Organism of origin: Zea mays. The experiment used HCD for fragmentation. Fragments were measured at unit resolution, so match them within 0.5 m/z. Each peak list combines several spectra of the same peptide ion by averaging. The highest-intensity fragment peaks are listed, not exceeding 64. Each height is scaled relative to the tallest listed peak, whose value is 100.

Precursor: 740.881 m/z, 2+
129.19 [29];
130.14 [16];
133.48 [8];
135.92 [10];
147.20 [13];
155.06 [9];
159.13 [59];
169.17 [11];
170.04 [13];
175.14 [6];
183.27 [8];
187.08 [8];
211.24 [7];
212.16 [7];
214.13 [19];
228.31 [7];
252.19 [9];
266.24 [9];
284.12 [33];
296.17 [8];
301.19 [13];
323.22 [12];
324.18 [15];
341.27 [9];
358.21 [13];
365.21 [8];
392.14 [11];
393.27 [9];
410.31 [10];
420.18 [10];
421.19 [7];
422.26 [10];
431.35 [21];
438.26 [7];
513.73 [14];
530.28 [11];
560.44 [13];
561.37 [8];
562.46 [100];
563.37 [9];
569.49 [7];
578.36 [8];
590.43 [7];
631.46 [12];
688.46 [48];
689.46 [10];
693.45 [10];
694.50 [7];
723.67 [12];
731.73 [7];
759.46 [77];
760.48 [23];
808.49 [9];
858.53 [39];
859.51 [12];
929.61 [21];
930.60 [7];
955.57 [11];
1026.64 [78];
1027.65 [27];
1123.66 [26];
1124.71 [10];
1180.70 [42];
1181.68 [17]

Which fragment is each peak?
{"y1-H2O": 129.19, "y1": 147.20, "b2-NH3": 284.12, "b2": 301.19, "b3-NH3": 341.27, "b3": 358.21, "y4": 431.35, "b4-NH3": 438.26, "y5": 560.44, "y12^2+": 562.46, "y6": 631.46, "y7": 688.46, "y7 13C": 689.46, "y8": 759.46, "y8 13C": 760.48, "y9": 858.53, "y9 13C": 859.51, "y10": 929.61, "y10 13C": 930.60, "y11": 1026.64, "y11 13C": 1027.65, "y12": 1123.66, "y12 13C": 1124.71, "y13": 1180.70, "y13 13C": 1181.68}

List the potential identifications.
WNGPPAVAGAEGNLK (confidence 99%)

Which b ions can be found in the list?
b2 and b3.